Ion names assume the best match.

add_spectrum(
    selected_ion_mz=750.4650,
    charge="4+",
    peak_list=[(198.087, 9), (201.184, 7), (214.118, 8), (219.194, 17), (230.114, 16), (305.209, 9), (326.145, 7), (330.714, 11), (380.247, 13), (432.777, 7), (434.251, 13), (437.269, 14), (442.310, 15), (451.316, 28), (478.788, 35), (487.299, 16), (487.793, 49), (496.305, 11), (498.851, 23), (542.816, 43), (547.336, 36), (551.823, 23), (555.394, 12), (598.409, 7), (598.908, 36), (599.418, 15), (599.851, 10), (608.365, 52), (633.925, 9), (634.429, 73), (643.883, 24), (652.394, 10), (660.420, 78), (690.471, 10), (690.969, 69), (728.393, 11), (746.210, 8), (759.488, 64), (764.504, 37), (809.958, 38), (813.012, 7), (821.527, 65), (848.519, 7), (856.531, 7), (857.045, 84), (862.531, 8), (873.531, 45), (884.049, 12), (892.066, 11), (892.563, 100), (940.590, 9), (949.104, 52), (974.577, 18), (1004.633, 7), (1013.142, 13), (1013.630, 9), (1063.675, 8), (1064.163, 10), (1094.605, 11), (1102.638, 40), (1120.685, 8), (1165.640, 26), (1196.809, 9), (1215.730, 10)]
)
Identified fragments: y1 (451.316), y2++ (442.310), y3++ (498.851), y4++ (555.394), y5 (1196.809), y5++ (598.908), y6++ (634.429), y7++ (690.969), y8++ (764.504), y9++ (821.527), y10++ (857.045), y11++ (892.563), y12++ (949.104), y13++ (1013.142), y15++ (1120.685), b1 (434.251), b2 (547.336), b3 (660.420), b4 (759.488), b5 (873.531), b6 (974.577), b7 (1102.638), b8 (1215.730), y9-NH3++ (813.012), y11-NH3++ (884.049), y12-NH3++ (940.590), parent-NH3++++ (746.210), int VN (214.118), int TQ (230.114), intact tag (305.209)
Candidates, best first: {"[iTRAQ8plex]-EIIVNTQLAANFLASLLK[iTRAQ8plex]K[iTRAQ8plex]": "very high, 99%"}
Modifications: an iTRAQ 8-plex tag on the N-terminus, an iTRAQ 8-plex tag on K18 and an iTRAQ 8-plex tag on K19
Theoretical neutral mass: 2997.8359 Da
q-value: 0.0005
Organism: Phaeodactylum tricornutum
Order taken from the database: none

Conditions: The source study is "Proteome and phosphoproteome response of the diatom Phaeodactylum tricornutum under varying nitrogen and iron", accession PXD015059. Organism: Phaeodactylum tricornutum. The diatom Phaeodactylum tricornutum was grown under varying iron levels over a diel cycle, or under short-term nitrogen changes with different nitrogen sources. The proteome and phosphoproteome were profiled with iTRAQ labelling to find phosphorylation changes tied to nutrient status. Sample conditions: material: cells. Peptides were generated by digestion with trypsin. The measurements were made on LTQ Orbitrap Velos.